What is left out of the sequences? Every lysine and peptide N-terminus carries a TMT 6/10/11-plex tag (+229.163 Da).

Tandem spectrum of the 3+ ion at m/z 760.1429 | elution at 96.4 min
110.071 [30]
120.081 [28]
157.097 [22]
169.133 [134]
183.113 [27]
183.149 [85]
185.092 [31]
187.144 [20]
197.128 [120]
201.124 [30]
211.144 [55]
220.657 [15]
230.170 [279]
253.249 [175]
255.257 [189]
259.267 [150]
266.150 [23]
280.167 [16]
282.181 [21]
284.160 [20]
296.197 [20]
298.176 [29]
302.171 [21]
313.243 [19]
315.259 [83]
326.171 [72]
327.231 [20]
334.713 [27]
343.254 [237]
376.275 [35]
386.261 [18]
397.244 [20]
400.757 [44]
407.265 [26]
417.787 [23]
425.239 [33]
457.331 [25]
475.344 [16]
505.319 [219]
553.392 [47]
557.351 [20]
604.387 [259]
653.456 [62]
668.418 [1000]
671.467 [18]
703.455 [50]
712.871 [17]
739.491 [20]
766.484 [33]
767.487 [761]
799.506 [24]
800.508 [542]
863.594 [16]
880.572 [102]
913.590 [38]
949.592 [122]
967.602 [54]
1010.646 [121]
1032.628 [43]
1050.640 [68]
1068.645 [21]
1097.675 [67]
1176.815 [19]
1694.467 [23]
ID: LPLDVISTLSPLPVVKE (confidence 50%) or LPLDVISTISPLPVVKE (confidence 50%)
Precursor neutral mass: 2277.407 Da
Fragment assignments under the best match: 668.418 b4, 767.487 b5, 800.508 y5, 230.170 whole tag, 604.387 y3, 343.254 b1, 505.319 y2, 169.133 PV-CO internal, 949.592 b7-H2O, 1010.646 y7, 197.128 PV internal, 880.572 b6, 183.149 PL-CO internal, 315.259 a1, 326.171 PLD internal, 1050.640 b8-H2O, 1097.675 y8, 653.456 PVVK internal, 211.144 PL internal, 967.602 b7, 703.455 y4, 553.392 b3, 400.757 y5^2+, 913.590 y6, 425.239 PLDV internal, 185.092 SP internal, 201.124 IS internal, 298.176 LSP internal, 183.113 IS-H2O internal, 407.265 PLPV internal, 457.331 VK internal, 157.097 SP-CO internal, 302.171 IST internal, 1068.645 b8, 296.197 PVV internal, 284.160 IST-H2O internal, 739.491 a5, 863.594 PLPVVK internal, 280.167 LSP-H2O internal

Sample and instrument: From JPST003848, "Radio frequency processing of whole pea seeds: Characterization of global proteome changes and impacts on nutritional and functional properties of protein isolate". The analysed material came from Lathyrus oleraceus subsp. oleraceus. For digestion, trypsin was used. The instrument in this experiment was Q Exactive.